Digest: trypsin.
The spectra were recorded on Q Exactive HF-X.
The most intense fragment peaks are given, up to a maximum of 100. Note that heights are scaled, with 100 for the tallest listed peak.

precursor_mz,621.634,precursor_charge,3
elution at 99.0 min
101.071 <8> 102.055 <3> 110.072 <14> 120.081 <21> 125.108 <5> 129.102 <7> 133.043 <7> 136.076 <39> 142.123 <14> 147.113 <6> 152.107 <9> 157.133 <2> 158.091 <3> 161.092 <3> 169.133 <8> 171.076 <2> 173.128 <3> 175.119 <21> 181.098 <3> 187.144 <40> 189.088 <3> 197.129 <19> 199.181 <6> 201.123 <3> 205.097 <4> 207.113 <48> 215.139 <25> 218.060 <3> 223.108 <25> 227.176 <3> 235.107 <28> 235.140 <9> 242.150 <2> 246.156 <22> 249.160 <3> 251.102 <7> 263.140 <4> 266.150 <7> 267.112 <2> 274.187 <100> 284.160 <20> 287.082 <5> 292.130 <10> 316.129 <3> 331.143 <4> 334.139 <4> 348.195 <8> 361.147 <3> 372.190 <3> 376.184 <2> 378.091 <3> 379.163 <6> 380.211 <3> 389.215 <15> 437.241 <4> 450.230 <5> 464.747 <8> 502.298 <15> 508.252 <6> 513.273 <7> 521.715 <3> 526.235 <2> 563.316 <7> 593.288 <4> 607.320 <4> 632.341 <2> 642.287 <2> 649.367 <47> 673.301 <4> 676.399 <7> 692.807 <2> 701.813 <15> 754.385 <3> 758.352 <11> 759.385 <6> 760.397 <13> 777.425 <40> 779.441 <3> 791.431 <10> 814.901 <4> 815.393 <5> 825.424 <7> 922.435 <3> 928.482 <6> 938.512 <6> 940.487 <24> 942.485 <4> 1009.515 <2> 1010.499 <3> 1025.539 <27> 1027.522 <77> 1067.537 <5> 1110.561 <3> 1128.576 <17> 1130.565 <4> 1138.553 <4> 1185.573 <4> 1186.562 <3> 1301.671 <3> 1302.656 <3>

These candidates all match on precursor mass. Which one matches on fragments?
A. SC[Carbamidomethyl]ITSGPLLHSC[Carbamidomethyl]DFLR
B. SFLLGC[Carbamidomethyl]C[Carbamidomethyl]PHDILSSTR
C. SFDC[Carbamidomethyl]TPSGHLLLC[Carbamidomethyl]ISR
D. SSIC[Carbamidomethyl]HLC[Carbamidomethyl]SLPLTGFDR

The answer is B, SFLLGC[Carbamidomethyl]C[Carbamidomethyl]PHDILSSTR. Matched fragment ions of the b and y series: 2 for A, 17 for B, 3 for C and 1 for D.

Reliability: 99%
What each peak is: 110.072 immonium H, 120.081 immonium F, 133.043 immonium C(cam), 158.091 y1-NH3, 175.119 y1, 207.113 a2, 235.107 b2, 331.143 internal-LGC[Carbamidomethyl], 348.195 b3, 378.091 internal-GC[Carbamidomethyl]C[Carbamidomethyl], 450.230 y4, 464.747 y8(2+), 513.273 y9(2+), 563.316 y5, 593.288 y10(2+), 673.301 y11(2+), 676.399 y6, 692.807 y12-H2O(2+), 701.813 y12(2+), 758.352 y13(2+), 791.431 y7, 814.901 y14(2+), 928.482 y8, 1025.539 y9, 1185.573 y10